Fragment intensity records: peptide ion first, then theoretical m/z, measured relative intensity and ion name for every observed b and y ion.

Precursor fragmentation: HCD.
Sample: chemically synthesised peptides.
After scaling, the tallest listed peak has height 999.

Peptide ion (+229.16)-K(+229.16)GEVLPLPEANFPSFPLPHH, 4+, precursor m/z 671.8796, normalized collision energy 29
mass=156.077;height=60 y1
mass=293.136;height=10 y2
mass=300.666;height=30 y5^2
mass=374.200;height=20 y6^2
mass=390.188;height=180 y3
mass=436.784;height=10 b4^2
mass=466.243;height=280 y8^2
mass=493.326;height=140 b5^2
mass=503.272;height=10 y4
mass=539.777;height=50 y9^2
mass=541.852;height=40 b6^2
mass=598.394;height=999 b7^2
mass=600.325;height=250 y5
mass=711.442;height=250 b9^2
mass=746.961;height=210 b10^2
mass=803.982;height=420 b11^2
mass=834.426;height=70 y7
mass=877.516;height=130 b12^2
mass=931.478;height=370 y8
mass=985.645;height=30 b5
mass=1078.547;height=20 y9
mass=1192.590;height=10 y10
mass=1195.781;height=30 b7

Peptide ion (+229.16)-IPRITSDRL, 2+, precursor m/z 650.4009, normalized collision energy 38
mass=288.203;height=648 y2
mass=343.254;height=446 b1
mass=403.230;height=21 y3
mass=479.277;height=191 y8^2
mass=490.262;height=21 y4
mass=506.803;height=383 b7^2
mass=584.854;height=999 b8^2
mass=591.310;height=42 y5
mass=596.408;height=32 b3
mass=704.394;height=53 y6
mass=957.548;height=42 y8
mass=1012.599;height=383 b7

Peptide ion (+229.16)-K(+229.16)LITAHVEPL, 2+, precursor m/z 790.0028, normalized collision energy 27
mass=229.155;height=60 y2
mass=358.197;height=10 y3
mass=493.344;height=20 b5^2
mass=561.874;height=200 b6^2
mass=594.325;height=20 y5
mass=611.408;height=250 b7^2
mass=675.929;height=999 b8^2
mass=724.456;height=30 b9^2
mass=813.596;height=10 b3
mass=985.681;height=20 b5
mass=1122.740;height=20 b6
mass=1221.808;height=30 b7
mass=1350.851;height=20 b8